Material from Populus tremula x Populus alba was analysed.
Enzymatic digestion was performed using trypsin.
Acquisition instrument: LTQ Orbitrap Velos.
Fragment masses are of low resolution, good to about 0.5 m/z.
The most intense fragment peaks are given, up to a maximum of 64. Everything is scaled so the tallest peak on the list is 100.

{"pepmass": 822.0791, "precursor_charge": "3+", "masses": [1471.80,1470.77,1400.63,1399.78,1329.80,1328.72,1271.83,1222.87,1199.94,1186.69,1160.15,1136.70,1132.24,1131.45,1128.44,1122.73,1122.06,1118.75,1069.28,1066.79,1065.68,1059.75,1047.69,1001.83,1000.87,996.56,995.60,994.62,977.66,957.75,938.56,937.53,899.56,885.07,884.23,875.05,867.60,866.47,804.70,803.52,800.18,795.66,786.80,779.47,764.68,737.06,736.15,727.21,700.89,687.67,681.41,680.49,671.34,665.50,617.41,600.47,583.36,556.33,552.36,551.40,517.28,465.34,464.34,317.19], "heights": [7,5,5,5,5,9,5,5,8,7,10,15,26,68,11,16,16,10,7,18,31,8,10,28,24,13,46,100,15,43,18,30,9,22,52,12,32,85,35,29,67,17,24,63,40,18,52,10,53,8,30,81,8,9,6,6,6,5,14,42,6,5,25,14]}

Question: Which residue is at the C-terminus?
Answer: K, lysine.

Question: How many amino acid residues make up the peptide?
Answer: Residue count: 25.

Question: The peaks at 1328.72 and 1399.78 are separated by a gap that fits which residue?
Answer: They sit 71.06 apart, and that matches alanine (A) (residue mass 71.04).

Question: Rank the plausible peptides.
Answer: {"AASLAEEAQEKAEAAGASVESFLGK": "confident, 99%"}

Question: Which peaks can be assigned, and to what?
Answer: 317.19 is y3+; 464.34 is y4+; 465.34 is y4+ M+1; 551.40 is y5+; 552.36 is y5+ M+1; 600.47 is b12++; 680.49 is y6+; 681.41 is y6+ M+1; 736.15 is b15++; 764.68 is b16++; 779.47 is y7+; 800.18 is b17++; 866.47 is y8+; 867.60 is y8+ M+1; 884.23 is b19-H2O++; 937.53 is y9+; 938.56 is y9+ M+1; 957.75 is b20++; 977.66 is y10-NH3+; 994.62 is y10+; 995.60 is y10+ M+1; 1000.87 is b21++; 1047.69 is y11-H2O+; 1065.68 is y11+; 1066.79 is y11+ M+1; 1122.06 is b23-H2O++; 1131.45 is b23++; 1136.70 is y12+; 1328.72 is b13+; 1329.80 is b13+ M+1; 1399.78 is b14+; 1400.63 is b14+ M+1; 1470.77 is b15+

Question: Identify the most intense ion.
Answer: m/z 994.62 is assigned as y10+, that is, the last 10 residues (GASVESFLGK), charge 1+.